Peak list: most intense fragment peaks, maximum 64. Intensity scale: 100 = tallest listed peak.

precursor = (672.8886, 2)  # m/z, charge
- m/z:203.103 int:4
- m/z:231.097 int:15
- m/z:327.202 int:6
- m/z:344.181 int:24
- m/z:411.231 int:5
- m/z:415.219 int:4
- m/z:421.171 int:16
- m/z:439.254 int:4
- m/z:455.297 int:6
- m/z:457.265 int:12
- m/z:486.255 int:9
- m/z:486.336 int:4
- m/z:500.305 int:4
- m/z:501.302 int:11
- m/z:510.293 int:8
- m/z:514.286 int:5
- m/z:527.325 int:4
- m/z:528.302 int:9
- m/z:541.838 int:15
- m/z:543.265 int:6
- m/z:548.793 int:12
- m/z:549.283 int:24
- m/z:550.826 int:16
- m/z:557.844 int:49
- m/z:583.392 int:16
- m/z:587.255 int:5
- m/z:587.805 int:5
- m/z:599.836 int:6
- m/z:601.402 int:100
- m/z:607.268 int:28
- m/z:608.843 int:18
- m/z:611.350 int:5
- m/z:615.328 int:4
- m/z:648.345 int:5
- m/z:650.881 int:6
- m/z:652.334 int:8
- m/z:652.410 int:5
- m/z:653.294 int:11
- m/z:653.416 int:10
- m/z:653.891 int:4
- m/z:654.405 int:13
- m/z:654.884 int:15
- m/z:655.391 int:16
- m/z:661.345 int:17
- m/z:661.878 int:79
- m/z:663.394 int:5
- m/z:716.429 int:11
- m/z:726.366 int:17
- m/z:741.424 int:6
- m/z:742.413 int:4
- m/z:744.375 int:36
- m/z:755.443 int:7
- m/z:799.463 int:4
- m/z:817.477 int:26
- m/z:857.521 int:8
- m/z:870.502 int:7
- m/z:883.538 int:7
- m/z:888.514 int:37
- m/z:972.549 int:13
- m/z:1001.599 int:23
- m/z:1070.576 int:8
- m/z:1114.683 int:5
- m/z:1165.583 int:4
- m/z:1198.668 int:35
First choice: TEILATDPTKKK, probability 99%
Modifications: none
Theoretical neutral mass: 1343.7660 Da
Error: -2.5 ppm
Cleavages seen: 8 of 11
Observed mass: 1343.763 Da
Peak annotations: y5+ = 601.402; y6+ = 716.429; y7+ = 817.477; y8+ = 888.514; y9+ = 1001.599; y9++ = 501.302; y10+ = 1114.683; y10++ = 557.844; b2+ = 231.097; b3+ = 344.181; b4+ = 457.265; b5+ = 528.302; b7+ = 744.375; b10+ = 1070.576; b11+ = 1198.668; b11++ = 599.836; y4-H2O+ = 486.336; y5-H2O+ = 583.392; y7-H2O+ = 799.463; y8-H2O+ = 870.502; b4-H2O+ = 439.254; b5-H2O+ = 510.293; b7-H2O+ = 726.366; a2+ = 203.103; a5+ = 500.305; internal PTK = 327.202; internal PTKK = 455.297

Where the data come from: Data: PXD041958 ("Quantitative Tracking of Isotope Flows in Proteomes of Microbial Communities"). Sample conditions: organism: acid mine drainage microbial community; material: biofilm; time: time point 0; setting: laboratory bioreactor, 40 °C, aerobic. Proteins were subjected to digestion with trypsin. The measurements used LTQ Orbitrap Velos as the mass spectrometer and CID for fragmentation.